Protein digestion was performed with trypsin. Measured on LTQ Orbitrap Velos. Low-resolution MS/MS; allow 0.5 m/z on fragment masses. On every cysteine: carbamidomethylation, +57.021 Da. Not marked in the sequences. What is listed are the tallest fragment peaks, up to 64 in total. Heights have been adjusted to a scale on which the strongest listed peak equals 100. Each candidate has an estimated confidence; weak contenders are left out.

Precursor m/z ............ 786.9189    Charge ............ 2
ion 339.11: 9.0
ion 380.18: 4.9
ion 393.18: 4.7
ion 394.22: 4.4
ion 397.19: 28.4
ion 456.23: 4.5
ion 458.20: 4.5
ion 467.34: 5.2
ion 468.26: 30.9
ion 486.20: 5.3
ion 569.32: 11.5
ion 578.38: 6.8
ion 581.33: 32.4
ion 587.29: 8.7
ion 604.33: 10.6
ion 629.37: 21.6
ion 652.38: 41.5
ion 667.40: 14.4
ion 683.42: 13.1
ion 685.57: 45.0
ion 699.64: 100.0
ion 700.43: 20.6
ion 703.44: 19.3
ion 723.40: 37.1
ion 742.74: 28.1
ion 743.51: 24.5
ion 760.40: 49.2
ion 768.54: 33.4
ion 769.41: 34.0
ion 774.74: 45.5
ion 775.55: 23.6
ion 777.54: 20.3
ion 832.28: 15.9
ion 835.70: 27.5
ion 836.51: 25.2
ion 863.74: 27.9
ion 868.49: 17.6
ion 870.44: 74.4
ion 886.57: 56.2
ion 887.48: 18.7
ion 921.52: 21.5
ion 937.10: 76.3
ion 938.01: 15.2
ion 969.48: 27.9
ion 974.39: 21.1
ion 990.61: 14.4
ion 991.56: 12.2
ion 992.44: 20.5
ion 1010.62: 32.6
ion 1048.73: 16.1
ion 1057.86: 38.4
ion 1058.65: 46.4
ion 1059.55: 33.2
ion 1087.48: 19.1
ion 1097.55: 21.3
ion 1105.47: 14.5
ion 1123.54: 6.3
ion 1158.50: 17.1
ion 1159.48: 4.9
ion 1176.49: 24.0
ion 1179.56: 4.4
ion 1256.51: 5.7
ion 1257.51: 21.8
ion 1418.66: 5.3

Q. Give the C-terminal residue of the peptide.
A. Lysine, written K.

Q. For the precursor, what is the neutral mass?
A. 1571.823 Da, calculated as (m/z − 1.00728) × 2.

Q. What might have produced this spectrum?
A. TTICQVFAALANQK[+8.0142] - 99%

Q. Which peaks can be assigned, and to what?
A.
| m/z | ion |
|---|---|
| 870.44 | y8 |
| 652.38 | y6 |
| 723.40 | y7 |
| 581.33 | y5 |
| 468.26 | y4 |
| 397.19 | y3 |
| 969.48 | y9 |
| 1176.49 | b11 |
| 1257.51 | y11 |
| 629.37 | y11^2 |
| 921.52 | b8 |
| 1097.55 | y10 |
| 974.39 | b9-H2O |
| 992.44 | b9 |
| 703.44 | b6 |
| 1087.48 | b10-H2O |
| 1158.50 | b11-H2O |
| 1105.47 | b10 |
| 604.33 | b5 |
| 587.29 | b5-NH3 |
| 1418.66 | b13 |
| 380.18 | y3-NH3 |
| 458.20 | b4-H2O |